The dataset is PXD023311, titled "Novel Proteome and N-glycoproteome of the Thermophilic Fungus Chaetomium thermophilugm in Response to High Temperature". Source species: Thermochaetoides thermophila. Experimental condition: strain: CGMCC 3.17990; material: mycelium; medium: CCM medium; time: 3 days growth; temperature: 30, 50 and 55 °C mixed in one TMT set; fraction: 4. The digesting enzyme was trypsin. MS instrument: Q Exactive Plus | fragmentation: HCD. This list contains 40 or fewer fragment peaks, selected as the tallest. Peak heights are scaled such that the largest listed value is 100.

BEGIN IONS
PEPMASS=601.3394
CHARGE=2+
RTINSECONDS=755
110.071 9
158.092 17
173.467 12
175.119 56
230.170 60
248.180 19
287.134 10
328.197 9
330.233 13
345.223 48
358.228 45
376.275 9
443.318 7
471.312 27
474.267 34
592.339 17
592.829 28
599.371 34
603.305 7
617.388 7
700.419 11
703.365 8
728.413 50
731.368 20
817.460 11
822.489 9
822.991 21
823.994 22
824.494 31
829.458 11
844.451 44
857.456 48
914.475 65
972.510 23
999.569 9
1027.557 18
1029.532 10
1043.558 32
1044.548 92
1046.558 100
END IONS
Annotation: y1 at 175.119; y3 at 345.223; y4 at 474.267; y5 at 603.305; y6 at 731.368; y7 at 844.451; b1 at 358.228; b2 at 471.312; b3 at 599.371; b4 at 728.413; b5 at 857.456; b6 at 914.475; b7 at 1027.557; y1-NH3 at 158.092; y3-NH3 at 328.197; a1 at 330.233; a2 at 443.318; a4 at 700.419; a5 at 829.458; a7 at 999.569; prec-H2O^2 at 592.339; prec-NH3^2 at 592.829; intact tag at 230.170
Assignment: (tmt)-QIQEEGLR (99%)
Elemental formula: C48[13C]4H89N14[15N]O17 | Theoretical neutral mass: 1200.6665 Da | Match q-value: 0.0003 | Protein match: Eukaryotic translation initiation factor 3 subunit C (NIP1, G0SFL2) | Position in protein: 714-721 | Organism: Chaetomium thermophilum | Measured neutral mass: 1200.664 Da | Order taken from the database: none